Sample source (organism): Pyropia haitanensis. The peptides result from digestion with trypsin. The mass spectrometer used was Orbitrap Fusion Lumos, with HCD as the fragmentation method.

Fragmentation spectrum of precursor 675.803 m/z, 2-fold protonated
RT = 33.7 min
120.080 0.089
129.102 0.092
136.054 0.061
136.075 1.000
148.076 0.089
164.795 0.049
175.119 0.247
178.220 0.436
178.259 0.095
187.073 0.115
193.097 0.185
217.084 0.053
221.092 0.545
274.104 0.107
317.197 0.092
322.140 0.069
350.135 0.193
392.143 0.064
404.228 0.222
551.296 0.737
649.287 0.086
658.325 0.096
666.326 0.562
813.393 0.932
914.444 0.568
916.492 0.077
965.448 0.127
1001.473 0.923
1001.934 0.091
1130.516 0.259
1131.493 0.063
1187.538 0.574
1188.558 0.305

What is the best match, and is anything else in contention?
* YGESTFDFSAAR [secure]

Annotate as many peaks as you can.
immonium F: 120.080
immonium Y: 136.075
y1: 175.119
int(GE): 187.073
a2: 193.097
int(ES): 217.084
b2: 221.092
int(GES): 274.104
y3: 317.197
a3: 322.140
b3: 350.135
y4: 404.228
y5: 551.296
y6-NH3: 649.287
y6: 666.326
y7: 813.393
y8: 914.444
y9: 1001.473
y10: 1130.516
y11: 1187.538

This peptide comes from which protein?
Uncharacterized protein (I4F81_011536, A0ACC3CFV5, Pyropia yezoensis), residues 100 to 111.